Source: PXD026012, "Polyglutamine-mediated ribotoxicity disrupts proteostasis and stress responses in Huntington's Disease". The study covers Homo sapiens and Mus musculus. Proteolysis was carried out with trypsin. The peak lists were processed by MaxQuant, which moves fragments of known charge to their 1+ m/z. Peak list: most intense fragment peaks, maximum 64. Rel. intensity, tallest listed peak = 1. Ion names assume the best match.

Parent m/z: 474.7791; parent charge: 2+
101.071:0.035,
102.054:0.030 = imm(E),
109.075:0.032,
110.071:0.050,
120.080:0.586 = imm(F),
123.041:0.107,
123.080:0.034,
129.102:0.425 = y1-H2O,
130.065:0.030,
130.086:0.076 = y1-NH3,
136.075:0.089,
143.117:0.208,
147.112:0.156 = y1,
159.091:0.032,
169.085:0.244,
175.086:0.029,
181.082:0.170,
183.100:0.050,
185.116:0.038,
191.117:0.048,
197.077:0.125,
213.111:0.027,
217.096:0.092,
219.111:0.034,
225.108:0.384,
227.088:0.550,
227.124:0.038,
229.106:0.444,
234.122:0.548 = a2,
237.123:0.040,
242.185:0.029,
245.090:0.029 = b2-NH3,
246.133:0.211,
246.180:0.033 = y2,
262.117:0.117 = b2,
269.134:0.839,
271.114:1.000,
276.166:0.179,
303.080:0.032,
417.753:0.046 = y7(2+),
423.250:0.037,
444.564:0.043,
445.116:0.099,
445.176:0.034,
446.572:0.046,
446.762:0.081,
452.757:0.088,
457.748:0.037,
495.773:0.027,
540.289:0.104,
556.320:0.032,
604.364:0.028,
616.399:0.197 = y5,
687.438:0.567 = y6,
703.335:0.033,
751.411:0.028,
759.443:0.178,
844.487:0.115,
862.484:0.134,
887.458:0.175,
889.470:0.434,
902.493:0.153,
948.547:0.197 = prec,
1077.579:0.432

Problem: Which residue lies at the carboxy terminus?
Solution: Lysine, symbol K.

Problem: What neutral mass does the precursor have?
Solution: That works out to 947.544 Da: (m/z − 1.00728) × 2.

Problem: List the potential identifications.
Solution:
1. NFAELKVK (0.99)